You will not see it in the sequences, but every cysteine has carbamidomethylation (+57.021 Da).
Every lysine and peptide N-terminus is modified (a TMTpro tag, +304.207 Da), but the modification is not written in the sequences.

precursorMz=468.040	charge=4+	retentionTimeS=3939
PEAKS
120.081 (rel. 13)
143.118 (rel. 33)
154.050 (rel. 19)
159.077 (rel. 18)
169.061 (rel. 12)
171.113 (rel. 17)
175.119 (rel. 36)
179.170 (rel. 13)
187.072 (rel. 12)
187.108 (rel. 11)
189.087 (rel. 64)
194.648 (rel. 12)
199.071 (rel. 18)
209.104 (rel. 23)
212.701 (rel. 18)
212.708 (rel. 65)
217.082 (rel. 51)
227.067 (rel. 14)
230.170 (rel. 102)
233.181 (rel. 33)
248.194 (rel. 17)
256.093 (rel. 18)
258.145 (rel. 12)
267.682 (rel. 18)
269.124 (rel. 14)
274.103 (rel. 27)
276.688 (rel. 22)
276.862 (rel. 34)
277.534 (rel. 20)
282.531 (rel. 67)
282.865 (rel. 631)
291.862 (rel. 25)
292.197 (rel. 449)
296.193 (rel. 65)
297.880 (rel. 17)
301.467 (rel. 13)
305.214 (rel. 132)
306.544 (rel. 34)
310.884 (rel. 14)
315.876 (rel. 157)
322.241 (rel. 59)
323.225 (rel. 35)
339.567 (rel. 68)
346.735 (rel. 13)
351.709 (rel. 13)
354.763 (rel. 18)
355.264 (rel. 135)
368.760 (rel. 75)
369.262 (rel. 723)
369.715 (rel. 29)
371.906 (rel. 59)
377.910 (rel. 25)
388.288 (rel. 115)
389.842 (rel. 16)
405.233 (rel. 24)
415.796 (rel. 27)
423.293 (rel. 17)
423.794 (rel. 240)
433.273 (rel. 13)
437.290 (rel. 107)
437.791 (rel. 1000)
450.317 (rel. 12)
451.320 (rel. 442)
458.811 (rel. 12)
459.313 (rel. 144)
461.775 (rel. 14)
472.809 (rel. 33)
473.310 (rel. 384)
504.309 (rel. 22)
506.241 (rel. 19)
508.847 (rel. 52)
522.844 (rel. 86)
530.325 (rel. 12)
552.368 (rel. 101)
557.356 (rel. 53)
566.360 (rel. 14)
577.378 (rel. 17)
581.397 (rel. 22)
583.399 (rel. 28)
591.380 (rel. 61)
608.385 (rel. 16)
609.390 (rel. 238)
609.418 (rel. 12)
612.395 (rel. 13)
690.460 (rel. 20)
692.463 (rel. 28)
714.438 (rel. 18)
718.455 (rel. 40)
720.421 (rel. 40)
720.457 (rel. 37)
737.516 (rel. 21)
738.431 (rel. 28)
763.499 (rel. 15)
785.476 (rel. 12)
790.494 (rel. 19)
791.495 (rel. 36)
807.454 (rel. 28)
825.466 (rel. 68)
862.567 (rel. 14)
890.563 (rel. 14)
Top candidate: KHAVSEGTK
Conf.: confident, 99%
Formula: C64[13C]21H144N16[15N]6O23
Calculated mass: 1868.1301 Da
Intensity explained: 61%
Precursor neutral mass: 1868.131 Da
Peptide ends: one end was not made by the enzyme
Peak assignments: 143.118 [int(AV-CO)], 159.077 [int(GT)], 169.061 [int(EG-H2O)], 171.113 [int(AV)], 187.072 [int(EG)], 187.108 [int(VS)], 189.087 [int(SE-CO)], 199.071 [int(SE-H2O)], 209.104 [int(HA)], 217.082 [int(SE)], 256.093 [int(SEG-H2O)], 258.145 [int(AVS)], 267.682 [y2-H2O++], 274.103 [int(SEG)], 276.688 [y2++], 292.197 [b2+++], 296.193 [y3-H2O++], 305.214 [intact tag], 315.876 [b3+++], 369.262 [b1++], 369.715 [y4++], 377.910 [b5+++], 437.791 [b2++], 451.320 [y1], 473.310 [b3++], 522.844 [b4++], 552.368 [y2], 557.356 [b5-H2O++], 566.360 [b5++], 591.380 [y3-H2O], 609.390 [y3], 720.421 [y4-H2O], 737.516 [b1], 738.431 [y4], 807.454 [y5-H2O], 825.466 [y5]

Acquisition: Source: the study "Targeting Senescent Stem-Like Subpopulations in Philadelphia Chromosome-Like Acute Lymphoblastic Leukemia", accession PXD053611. Sampled organism(s): Mus musculus. Sample details: run type: fraction series; material: leukemia cells from xenograft; health: CRLF2-rearranged Ph-like B-cell acute lymphoblastic leukemia; treatment: ruxolitinib in vivo; extract: TiO2 phosphopeptide enrichment; mixed channels: ruxolitinib 0, 3, 7, 28, 56 days in two xenograft models; fraction: 17. Cleavage enzyme: trypsin. The spectra come from Q Exactive HF, and fragmentation was by HCD.